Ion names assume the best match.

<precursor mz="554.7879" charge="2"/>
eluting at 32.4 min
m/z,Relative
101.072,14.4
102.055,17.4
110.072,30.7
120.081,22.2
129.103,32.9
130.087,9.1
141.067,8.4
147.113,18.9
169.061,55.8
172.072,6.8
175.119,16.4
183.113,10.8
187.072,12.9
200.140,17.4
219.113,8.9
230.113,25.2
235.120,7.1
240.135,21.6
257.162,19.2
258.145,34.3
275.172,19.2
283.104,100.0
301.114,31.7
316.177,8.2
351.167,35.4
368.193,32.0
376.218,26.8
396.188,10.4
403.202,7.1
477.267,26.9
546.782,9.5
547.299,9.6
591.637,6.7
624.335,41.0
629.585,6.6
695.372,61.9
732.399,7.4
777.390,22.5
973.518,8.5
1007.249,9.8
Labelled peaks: {"y1": 147.113, "y2": 275.172, "y3": 376.218, "y4": 477.267, "y5": 624.335, "y6": 695.372, "b2": 187.072, "b3": 301.114, "y1-H2O": 129.103, "y1-NH3": 130.087, "y2-H2O": 257.162, "y2-NH3": 258.145, "b2-H2O": 169.061, "b3-H2O": 283.104, "b4-H2O": 396.188, "a1": 102.055, "internal GN": 172.072, "internal AF": 219.113, "internal TQ": 230.113, "Q immonium": 101.072, "F immonium": 120.081}
Top candidate: EGNIAFTTQK
Assignment confidence: secure, 99%
Could also be: none found
Modifications: none; Elemental formula: C48H77N13O17; Calculated mass: 1107.5560 Da; Explained intensity: 68%; Cleavages seen: 8 of 9; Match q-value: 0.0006; Observed mass: 1107.561 Da

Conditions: Conditions of this sample: material: cell pellet. Proteolytic enzyme: trypsin. Source instrument: Q Exactive.